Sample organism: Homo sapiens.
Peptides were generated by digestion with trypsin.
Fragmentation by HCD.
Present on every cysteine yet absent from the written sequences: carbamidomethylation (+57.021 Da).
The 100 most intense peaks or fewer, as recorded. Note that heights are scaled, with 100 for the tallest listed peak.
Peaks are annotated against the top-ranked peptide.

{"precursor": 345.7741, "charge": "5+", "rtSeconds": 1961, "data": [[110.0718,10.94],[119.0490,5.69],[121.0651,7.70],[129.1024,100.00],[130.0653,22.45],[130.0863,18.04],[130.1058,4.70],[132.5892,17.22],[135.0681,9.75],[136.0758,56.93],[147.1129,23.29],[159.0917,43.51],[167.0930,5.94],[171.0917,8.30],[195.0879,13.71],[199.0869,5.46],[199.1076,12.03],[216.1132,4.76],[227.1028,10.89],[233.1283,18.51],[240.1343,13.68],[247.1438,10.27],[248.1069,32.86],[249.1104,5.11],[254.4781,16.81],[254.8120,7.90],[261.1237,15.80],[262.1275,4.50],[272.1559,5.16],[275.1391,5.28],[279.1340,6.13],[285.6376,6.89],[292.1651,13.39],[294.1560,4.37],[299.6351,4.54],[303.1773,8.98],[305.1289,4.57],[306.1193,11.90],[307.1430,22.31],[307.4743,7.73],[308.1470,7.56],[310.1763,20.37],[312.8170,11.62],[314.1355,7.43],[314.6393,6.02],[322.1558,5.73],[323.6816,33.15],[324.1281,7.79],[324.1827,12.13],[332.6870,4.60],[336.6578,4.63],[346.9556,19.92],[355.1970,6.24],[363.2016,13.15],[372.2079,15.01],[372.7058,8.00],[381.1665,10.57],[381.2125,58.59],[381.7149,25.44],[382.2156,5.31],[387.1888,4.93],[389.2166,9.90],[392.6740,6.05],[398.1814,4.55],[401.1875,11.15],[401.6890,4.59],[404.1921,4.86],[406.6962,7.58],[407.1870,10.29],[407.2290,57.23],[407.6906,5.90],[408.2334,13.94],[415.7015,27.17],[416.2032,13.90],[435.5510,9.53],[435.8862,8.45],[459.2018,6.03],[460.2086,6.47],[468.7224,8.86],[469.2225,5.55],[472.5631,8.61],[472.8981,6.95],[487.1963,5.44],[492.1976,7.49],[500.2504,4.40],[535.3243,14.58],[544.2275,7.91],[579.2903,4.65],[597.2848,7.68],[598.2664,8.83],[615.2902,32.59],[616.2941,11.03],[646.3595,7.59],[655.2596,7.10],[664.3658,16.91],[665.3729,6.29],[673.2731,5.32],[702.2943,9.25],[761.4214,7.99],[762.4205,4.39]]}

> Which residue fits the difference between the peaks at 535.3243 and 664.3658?
For a gap of 129.0415, the match is glutamate (E), with residue mass 129.0426.

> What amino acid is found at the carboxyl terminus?
Lysine, K.

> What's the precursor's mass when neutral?
The neutral mass is 1723.834 Da, from (m/z − 1.00728) × 5.

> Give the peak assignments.
y1 at 147.11, y2 at 310.18, y3 at 407.23, y4 at 535.32, y5 at 664.37, y5++ at 332.69, y6 at 761.42, y6++ at 381.21, y6+++ at 254.48, y10+++ at 435.55, b2 at 292.17, b5 at 615.29, b6++ at 401.19, b11+++ at 472.56, y1-H2O at 129.10, y1-NH3 at 130.09, y3-H2O at 389.22, y5-H2O at 646.36, y5-H2O++ at 323.68, y6-H2O++ at 372.21, b2-NH3 at 275.14, b5-NH3 at 598.27, b5-NH3++ at 299.64, b6-NH3++ at 392.67, int GH-CO at 167.09, int GH at 195.09, int PE-CO at 199.11, int PE at 227.10, int YP-CO at 233.13, int YP at 261.12, int EGH-H2O at 306.12, int EGH at 324.13, int PEK at 355.20, int GHW at 381.17, int YEGH at 487.20, int GHWY at 544.23, imm(H) at 110.07, imm(Y) at 136.08, imm(W) at 159.09, y1-H2O iso1 at 130.11, y6+++ iso1 at 254.81, int YP iso1 at 262.13, y5-H2O++ iso1 at 324.18, y6-H2O++ iso1 at 372.71, y6++ iso1 at 381.71, y6++ iso2 at 382.22, b6++ iso1 at 401.69, y3 iso1 at 408.23, y10+++ iso1 at 435.89, b11+++ iso1 at 472.90, b5 iso1 at 616.29, y5 iso1 at 665.37, y6 iso1 at 762.42

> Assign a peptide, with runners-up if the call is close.
KYEGHWYPEKPYK
Estimated probability: 99%

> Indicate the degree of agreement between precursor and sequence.
The calculated m/z comes out at 345.7744, for an error of -1.0 ppm.

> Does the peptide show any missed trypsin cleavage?
n = 1; after K1.